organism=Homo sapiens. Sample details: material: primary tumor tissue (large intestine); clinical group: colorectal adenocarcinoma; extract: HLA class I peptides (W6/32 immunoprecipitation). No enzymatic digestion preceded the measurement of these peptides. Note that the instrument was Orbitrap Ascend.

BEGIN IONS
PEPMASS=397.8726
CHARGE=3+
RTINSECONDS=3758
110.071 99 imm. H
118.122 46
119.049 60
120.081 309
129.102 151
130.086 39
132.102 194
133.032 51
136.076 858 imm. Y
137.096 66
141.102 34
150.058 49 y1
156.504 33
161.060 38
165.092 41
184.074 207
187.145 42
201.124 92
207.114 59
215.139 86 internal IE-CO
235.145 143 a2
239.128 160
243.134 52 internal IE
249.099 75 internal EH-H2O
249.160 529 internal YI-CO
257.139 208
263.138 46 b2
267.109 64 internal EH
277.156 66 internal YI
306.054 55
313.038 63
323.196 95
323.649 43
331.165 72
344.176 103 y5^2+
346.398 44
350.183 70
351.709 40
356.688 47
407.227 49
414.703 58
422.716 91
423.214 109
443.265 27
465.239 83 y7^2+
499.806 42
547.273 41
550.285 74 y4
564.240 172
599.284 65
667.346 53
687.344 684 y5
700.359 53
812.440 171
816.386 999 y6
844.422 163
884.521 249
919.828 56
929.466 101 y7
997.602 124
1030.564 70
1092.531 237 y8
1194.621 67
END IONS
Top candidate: VYIEHRLMM (prob. 99%)
Mods: none
Formula: C53H86N14O13S2
Calculated mass: 1190.5940 Da
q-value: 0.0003
Protein's organism: Homo sapiens